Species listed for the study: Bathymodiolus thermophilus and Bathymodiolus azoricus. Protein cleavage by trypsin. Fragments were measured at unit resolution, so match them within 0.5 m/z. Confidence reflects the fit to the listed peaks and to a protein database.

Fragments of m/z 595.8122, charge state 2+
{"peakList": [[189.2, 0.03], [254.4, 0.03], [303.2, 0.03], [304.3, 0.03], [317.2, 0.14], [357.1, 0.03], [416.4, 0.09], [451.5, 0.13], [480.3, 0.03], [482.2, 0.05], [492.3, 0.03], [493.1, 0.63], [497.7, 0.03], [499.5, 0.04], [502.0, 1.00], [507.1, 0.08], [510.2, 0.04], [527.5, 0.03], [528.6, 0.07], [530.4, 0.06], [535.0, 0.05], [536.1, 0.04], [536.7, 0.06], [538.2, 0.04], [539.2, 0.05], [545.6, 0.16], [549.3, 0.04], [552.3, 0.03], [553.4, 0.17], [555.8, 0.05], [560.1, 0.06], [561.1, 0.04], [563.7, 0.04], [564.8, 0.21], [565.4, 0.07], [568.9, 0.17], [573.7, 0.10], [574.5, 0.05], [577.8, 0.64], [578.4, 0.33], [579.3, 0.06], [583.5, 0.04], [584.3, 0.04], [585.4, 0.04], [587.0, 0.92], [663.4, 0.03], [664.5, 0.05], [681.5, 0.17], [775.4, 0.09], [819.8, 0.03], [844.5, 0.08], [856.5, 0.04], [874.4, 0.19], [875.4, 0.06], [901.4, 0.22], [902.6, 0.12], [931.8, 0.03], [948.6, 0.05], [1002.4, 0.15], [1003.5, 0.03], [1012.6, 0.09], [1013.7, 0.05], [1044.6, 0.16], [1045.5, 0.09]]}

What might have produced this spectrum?
TSTGYQHVGIK (99%)

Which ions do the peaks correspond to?
y(3) = 317.2, y(4) = 416.4, y(5) = 553.4, y(6) = 681.5, y(7) = 844.5, y(8) = 901.4, y(8)(2+) = 451.5, y(9)(2+) = 502.0, y(10)(2+) = 545.6, b(2) = 189.2, b(5) = 510.2, b(7) = 775.4, b(8) = 874.4, b(10) = 1044.6, y(6)-NH3 = 664.5, b(5)-H2O = 492.3, b(8)-H2O = 856.5, prec-H2O(2+) = 587.0, b(8) iso1 = 875.4, y(8) iso1 = 902.6, b(10) iso1 = 1045.5

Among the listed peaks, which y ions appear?
y3, y4, y5, y6, y7, y8, y9 and y10.